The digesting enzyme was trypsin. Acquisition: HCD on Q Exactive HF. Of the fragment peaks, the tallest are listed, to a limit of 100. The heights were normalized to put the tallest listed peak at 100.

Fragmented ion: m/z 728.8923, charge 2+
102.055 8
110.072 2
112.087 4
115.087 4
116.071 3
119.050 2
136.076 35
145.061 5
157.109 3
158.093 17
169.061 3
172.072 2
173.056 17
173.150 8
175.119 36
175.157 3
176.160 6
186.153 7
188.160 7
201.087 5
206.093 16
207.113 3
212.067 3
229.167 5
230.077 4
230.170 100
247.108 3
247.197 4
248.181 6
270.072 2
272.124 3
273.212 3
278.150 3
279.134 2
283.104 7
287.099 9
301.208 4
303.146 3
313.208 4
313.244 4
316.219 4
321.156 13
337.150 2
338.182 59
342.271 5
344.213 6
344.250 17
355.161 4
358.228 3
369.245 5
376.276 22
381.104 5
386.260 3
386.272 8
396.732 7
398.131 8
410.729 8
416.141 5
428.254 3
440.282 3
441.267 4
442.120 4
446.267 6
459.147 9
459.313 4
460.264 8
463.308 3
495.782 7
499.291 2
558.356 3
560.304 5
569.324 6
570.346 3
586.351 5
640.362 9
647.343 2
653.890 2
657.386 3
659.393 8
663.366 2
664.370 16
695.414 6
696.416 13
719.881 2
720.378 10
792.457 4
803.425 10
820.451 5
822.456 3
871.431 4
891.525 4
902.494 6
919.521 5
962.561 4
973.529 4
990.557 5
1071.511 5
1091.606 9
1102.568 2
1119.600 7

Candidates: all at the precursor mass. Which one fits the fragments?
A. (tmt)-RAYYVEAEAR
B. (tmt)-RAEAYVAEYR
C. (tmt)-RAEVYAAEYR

(B)

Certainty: almost certain
Peak identities:
- imm E, 102.055
- imm R-17, 112.087
- imm Y, 136.076
- y1-18, 157.109
- y1-17, 158.093
- y1, 175.119
- tag ion, 230.170
- internal AEA, 272.124
- y2-17, 321.156
- y2, 338.182
- b1, 386.272
- b5(2+), 410.729
- b2-17, 440.282
- b6(2+), 460.264
- b7(2+), 495.782
- a3, 558.356
- b8(2+), 560.304
- b3-17, 569.324
- b3, 586.351
- b4-17, 640.362
- b4, 657.386
- precursor-18(2+), 719.881
- precursor-17(2+), 720.378
- a5, 792.457
- b5-17, 803.425
- b5, 820.451
- y7, 871.431
- a6, 891.525
- b6-17, 902.494
- b6, 919.521
- a7, 962.561
- b7-17, 973.529
- b7, 990.557
- y9, 1071.511
- a8, 1091.606
- b8-17, 1102.568
- b8, 1119.600